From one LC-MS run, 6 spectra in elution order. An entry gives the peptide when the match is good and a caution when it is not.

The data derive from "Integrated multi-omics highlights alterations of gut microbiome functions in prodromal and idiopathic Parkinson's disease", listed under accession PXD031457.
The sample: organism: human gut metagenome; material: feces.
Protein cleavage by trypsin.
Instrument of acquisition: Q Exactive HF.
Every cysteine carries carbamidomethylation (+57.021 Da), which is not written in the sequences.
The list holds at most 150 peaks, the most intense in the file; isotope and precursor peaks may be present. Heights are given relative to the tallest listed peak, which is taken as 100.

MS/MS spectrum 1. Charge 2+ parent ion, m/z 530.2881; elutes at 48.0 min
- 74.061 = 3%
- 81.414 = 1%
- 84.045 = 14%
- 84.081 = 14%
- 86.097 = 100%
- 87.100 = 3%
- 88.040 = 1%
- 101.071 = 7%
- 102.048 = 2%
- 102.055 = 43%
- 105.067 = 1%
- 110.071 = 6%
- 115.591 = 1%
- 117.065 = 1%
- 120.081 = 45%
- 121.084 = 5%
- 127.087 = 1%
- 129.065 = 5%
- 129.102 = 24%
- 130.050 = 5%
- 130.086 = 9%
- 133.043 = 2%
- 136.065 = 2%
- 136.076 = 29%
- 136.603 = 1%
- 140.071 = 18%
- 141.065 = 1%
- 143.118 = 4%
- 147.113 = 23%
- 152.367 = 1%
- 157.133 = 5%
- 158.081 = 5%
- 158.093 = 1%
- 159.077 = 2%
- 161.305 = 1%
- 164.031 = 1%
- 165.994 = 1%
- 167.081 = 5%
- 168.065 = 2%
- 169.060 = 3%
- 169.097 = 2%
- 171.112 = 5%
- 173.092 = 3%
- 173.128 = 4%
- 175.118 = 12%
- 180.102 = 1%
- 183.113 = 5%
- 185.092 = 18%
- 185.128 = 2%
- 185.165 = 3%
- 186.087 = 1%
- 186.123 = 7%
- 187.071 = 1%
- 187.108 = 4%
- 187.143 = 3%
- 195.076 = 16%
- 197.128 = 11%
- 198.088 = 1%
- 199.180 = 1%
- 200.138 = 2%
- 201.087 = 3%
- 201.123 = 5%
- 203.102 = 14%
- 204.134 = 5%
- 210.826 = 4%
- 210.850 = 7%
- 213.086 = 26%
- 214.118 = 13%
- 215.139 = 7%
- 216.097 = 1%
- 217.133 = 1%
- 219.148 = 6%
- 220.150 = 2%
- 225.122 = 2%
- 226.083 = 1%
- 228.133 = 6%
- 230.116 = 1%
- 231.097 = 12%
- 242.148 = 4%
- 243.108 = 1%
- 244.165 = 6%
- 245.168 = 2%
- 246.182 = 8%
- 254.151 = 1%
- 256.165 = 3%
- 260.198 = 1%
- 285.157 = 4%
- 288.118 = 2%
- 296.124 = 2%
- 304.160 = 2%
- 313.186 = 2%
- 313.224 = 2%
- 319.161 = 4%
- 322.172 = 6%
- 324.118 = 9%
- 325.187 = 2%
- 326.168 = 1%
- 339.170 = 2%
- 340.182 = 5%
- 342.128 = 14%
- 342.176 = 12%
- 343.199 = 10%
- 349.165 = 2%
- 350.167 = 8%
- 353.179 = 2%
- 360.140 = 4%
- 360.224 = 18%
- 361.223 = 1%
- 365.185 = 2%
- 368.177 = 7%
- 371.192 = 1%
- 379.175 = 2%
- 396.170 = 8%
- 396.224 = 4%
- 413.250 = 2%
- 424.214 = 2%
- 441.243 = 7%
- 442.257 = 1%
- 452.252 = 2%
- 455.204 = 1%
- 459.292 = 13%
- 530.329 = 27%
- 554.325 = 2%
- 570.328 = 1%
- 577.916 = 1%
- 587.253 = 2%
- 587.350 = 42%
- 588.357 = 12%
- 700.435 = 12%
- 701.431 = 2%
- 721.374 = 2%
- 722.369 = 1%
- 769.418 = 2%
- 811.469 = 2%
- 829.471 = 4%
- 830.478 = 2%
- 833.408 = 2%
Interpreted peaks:
147.113,y1 +K
246.182,y2 +V
360.224,y3 +N
459.292,y4 +V
587.350,y6 +GA
700.435,y7 +L
829.471,y8 +E
231.097,b2 +ET
360.140,b3 +E
129.102,y1-H2O
130.086,y1-NH3
343.199,y3-NH3
570.328,y6-NH3
811.469,y8-H2O
213.086,b2-H2O
342.128,b3-H2O
102.055,a1
203.102,a2
101.071,internal GA-CO
129.065,internal GA
143.118,internal LG-CO
171.112,internal LG
186.123,internal VN-CO
214.118,internal VN
228.133,internal GAV
242.148,internal LGA
285.157,internal AVN
313.186,internal VNV
342.176,internal GAVN
371.192,internal ELGA
74.061,immonium T
84.045,immonium E-H2O
84.081,immonium K-NH3
86.097,immonium L/I
87.100,immonium L/I 13C
361.223,y3 13C
588.357,y6 13C
701.431,y7 13C
830.478,y8 13C
Likeliest peptide: ETELGAVNVK
Estimated confidence: 95%
Runners-up: n/a
Observed mass: 1058.562 Da

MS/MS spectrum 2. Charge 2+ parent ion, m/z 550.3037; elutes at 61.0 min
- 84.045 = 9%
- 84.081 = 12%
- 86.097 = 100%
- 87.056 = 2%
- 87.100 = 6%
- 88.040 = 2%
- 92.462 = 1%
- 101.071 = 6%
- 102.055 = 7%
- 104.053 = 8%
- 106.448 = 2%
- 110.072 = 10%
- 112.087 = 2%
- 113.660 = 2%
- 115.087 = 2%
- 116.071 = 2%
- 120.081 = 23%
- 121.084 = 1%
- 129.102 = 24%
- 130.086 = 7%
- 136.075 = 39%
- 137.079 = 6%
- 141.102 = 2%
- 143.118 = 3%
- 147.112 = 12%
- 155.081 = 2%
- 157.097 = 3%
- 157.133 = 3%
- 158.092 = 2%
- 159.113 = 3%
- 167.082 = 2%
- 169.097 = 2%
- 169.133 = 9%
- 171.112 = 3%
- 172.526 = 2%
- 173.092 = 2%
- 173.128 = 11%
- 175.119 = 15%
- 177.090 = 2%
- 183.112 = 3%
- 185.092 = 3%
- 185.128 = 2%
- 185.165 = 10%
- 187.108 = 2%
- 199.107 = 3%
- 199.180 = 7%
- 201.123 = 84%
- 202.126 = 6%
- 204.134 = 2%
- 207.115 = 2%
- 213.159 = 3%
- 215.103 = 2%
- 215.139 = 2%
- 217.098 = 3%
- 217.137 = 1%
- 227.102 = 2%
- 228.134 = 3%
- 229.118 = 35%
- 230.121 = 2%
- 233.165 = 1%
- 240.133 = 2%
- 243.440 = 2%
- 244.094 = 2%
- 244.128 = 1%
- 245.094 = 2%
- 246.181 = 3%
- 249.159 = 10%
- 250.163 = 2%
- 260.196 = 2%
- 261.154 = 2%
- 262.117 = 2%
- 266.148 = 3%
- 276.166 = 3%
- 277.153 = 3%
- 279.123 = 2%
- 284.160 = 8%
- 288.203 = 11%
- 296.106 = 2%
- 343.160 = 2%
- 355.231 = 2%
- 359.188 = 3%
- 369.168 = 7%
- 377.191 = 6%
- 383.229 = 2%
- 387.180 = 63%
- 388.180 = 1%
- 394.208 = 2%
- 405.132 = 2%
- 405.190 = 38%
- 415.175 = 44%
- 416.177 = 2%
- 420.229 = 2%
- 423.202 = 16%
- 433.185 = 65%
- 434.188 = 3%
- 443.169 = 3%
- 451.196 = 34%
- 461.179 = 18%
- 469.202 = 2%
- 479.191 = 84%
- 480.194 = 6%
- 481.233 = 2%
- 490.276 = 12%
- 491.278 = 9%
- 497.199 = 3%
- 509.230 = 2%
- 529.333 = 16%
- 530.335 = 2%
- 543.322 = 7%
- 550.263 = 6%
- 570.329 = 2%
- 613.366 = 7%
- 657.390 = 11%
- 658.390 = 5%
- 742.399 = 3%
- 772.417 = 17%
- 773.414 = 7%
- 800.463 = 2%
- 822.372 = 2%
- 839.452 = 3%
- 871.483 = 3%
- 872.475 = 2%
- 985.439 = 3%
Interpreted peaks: -
Likeliest peptide: no peptide assigned
Observed mass: 1098.593 Da

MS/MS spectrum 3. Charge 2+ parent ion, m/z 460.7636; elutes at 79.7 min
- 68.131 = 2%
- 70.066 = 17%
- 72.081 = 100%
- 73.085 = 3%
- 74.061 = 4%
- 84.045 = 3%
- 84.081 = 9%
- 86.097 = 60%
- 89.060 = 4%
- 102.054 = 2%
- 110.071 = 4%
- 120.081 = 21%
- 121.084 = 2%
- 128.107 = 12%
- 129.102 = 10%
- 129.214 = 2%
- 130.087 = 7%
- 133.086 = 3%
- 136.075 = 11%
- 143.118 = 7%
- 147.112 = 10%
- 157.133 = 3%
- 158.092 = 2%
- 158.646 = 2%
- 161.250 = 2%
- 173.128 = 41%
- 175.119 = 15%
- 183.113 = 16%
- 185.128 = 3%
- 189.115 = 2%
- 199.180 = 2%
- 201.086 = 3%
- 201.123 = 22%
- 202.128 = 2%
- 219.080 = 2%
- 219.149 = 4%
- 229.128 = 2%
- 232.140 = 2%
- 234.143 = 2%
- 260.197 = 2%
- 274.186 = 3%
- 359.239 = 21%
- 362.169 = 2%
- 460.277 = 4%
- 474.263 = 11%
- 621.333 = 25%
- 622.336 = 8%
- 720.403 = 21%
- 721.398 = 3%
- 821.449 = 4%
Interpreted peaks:
175.119,y1 +R
359.239,y3 +LA
474.263,y4 +D
621.333,y5 +F
720.403,y6 +V
821.449,y7 +T
201.123,b2 +VT
158.092,y1-NH3
229.128,y2-NH3
183.113,b2-H2O
173.128,a2
157.133,internal LA-CO
185.128,internal LA
362.169,internal VFD
72.081,immonium V
74.061,immonium T
86.097,immonium L/I
120.081,immonium F
73.085,immonium V 13C
121.084,immonium F 13C
202.128,b2 13C
622.336,y5 13C
721.398,y6 13C
Likeliest peptide: VTVFDLAR
Estimated confidence: 95%
Runners-up: n/a
Observed mass: 919.513 Da

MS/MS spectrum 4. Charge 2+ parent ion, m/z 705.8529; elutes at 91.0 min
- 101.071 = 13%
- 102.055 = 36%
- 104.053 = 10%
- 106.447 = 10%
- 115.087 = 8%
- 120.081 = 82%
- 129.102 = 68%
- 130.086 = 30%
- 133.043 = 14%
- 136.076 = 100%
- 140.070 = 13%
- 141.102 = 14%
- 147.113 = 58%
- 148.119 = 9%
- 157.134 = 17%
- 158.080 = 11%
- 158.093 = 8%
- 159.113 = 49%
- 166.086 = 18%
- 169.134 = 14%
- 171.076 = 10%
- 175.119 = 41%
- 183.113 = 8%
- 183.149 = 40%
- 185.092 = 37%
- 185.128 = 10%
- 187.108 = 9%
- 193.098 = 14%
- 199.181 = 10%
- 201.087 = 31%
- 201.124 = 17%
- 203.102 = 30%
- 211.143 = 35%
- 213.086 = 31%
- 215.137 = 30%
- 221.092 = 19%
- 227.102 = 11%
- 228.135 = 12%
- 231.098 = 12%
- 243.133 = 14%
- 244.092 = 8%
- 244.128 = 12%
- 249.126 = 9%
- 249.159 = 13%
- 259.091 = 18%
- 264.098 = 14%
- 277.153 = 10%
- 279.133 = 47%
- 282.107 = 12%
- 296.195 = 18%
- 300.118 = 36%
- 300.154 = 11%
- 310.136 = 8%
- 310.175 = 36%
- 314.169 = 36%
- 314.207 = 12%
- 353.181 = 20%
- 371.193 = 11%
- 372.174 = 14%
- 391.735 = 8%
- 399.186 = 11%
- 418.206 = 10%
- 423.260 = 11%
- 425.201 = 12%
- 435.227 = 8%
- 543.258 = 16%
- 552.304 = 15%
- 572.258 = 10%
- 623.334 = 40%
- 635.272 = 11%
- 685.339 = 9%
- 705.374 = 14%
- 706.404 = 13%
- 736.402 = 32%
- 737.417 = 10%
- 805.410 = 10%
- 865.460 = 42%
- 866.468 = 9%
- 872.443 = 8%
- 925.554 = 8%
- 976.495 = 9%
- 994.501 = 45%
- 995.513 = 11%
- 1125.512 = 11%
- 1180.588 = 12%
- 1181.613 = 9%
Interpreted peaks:
147.113,y1 +K
310.175,y2 +Y
423.260,y3 +L
552.304,y4 +E
623.334,y5 +A
736.402,y6 +I
865.460,y7 +E
994.501,y8 +E
1180.588,y10 +SV
231.098,b2 +ET
129.102,y1-H2O
130.086,y1-NH3
976.495,y8-H2O
213.086,b2-H2O
300.118,b3-H2O
399.186,b4-H2O
102.055,a1
203.102,a2
314.169,internal EIA
372.174,internal EEI
136.076,immonium Y
148.119,y1 13C
737.417,y6 13C
866.468,y7 13C
995.513,y8 13C
Likeliest peptide: ETSVEEIAELYK
Estimated confidence: 99%
Runners-up: n/a
Observed mass: 1409.691 Da

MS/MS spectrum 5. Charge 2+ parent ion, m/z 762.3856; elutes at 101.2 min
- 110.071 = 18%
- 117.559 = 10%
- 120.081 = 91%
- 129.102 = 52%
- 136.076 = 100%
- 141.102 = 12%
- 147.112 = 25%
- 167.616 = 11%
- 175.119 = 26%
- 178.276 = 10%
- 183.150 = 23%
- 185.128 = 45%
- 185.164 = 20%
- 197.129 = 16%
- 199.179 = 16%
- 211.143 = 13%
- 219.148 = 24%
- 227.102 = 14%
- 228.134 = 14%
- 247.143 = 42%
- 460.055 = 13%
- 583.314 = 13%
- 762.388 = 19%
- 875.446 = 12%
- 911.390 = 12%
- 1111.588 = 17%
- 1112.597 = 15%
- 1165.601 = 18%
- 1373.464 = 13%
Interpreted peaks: -
Likeliest peptide: unknown
Observed mass: 1522.757 Da

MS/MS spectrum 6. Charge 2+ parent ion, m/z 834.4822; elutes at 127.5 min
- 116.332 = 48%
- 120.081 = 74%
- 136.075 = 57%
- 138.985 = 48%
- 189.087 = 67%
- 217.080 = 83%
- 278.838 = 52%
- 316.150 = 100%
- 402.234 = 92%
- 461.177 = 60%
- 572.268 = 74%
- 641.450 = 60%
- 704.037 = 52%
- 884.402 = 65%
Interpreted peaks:
402.234,y4
217.080,b2 +SE
316.150,b3 +V
189.087,a2
Likeliest peptide: SEVIAEIVALLQSPAK
Estimated confidence: 60%
Runners-up: n/a
Observed mass: 1666.950 Da